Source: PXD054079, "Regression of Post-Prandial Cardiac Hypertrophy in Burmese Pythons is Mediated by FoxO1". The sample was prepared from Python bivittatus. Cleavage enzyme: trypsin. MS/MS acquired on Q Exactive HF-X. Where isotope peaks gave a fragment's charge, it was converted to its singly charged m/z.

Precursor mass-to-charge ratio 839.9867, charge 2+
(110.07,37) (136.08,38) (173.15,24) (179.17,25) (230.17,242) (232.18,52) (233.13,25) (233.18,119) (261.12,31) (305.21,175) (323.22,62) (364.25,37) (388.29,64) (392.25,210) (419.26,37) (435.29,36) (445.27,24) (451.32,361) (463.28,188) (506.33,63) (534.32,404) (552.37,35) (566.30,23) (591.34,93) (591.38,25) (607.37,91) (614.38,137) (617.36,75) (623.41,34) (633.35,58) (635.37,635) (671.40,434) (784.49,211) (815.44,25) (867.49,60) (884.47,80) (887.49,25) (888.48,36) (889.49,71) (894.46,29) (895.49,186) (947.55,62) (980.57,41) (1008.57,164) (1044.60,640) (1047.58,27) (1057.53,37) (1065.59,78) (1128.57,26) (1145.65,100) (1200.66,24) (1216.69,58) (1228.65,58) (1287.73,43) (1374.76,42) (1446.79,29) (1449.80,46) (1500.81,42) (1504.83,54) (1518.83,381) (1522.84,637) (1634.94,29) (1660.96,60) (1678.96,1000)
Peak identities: 451.32: y1, 614.38: y2, 671.40: y3, 784.49: y4, 947.55: y5, 1044.60: y6, 1145.65: y7, 1216.69: y8, 1287.73: y9, 392.25: b1, 463.28: b2, 534.32: b3, 635.37: b4, 895.49: b6, 1008.57: b7, 1065.59: b8, 1228.65: b9, 445.27: b2-H2O, 617.36: b4-H2O, 1047.58: b8-H2O, 364.25: a1, 435.29: a2, 506.33: a3, 607.37: a4, 867.49: a6, 980.57: a7, 1200.66: a9, 1678.96: precursor, 233.13: int PY-CO, 261.12: int PY, 136.08: Imm-Y, 305.21: whole tag
Best candidate: [+304.2071]-SAATPYLGYK[+304.2071]
Chance of being right: 99%
Theoretical neutral mass: 1677.9587 Da; Precursor mass error: +0.1 ppm; Explained intensity: 69%; Cleavages seen: 9 of 9; Protein: Sorting nexin (SNX9, A0A9F3W0I2); Position in protein: 156-165; Protein's organism: Python bivittatus; Neutral mass: 1677.959 Da